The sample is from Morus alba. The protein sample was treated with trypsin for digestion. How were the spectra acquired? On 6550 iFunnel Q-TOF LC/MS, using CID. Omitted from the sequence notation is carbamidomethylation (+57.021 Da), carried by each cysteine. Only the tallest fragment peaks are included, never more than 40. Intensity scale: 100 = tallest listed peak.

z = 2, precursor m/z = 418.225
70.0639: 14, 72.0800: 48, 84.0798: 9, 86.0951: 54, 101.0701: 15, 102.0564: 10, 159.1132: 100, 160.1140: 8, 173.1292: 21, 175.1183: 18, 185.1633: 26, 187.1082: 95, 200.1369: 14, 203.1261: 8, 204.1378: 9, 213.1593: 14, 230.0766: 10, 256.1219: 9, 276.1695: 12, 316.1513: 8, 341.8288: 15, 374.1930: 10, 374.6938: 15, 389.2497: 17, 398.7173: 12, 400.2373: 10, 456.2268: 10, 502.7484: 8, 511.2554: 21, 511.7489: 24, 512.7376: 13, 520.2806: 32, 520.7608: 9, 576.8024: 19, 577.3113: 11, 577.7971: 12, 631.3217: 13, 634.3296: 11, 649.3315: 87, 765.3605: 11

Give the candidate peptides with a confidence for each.
SVEMITR (fairly confident)

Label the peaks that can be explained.
- 72.08: imm. V
- 86.10: imm. L/I
- 102.06: imm. E
- 159.11: a2+
- 175.12: y1+
- 187.11: b2+
- 276.17: y2+
- 316.15: b3+
- 389.25: y3+
- 631.32: y5-H2O+
- 649.33: y5+

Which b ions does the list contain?
b2 and b3.

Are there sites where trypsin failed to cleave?
The peptide contains none.

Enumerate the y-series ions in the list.
y1, y2, y3 and y5.

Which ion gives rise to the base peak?
The signal at m/z 159.1132 is annotated a2+: the first 2 residues (SV), charge 1+, minus CO.